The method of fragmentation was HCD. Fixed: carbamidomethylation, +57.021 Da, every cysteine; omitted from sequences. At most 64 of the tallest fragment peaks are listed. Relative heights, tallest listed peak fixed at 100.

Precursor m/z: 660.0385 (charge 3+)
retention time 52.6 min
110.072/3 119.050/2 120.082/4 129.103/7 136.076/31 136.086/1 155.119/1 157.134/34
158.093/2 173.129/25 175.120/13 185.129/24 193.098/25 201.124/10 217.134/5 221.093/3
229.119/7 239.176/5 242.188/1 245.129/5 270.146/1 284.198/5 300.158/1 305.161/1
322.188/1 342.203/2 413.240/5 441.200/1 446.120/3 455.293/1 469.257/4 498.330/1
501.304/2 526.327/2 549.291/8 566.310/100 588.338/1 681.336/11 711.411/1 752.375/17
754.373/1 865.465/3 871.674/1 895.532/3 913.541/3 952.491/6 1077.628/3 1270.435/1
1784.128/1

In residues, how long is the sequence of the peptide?
Its length is 18 residues.

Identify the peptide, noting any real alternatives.
LLGLEKTASISIADPFFR
P(correct): 0.99
Other possibilities: none close

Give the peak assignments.
- imm. F, 120.082
- int. IA-CO, 157.134
- y1-NH3, 158.093
- int. SI-CO, 173.129
- y1, 175.120
- int. IA, 185.129
- int. SI, 201.124
- int. PF-CO, 217.134
- int. PF, 245.129
- b3, 284.198
- int. GLE, 300.158
- y2-NH3, 305.161
- y2, 322.188
- int. LGLE, 413.240
- y3, 469.257
- a5, 498.330
- b5, 526.327
- y4, 566.310
- y5, 681.336
- y6, 752.375
- y7, 865.465
- b9-H2O, 895.532
- b9, 913.541
- y8, 952.491

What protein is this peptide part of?
Butyrophilin subfamily 3 member A1 (BTN3A1, O00481), residues 226 to 243 (not unique: other genes encoding it, 2).

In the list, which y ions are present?
y1, y2, y3, y4, y5, y6, y7 and y8.

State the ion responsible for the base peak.
Peak at m/z 566.310, assigned y4: the last 4 residues (PFFR), charge 1+.

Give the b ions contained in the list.
b3, b5 and b9.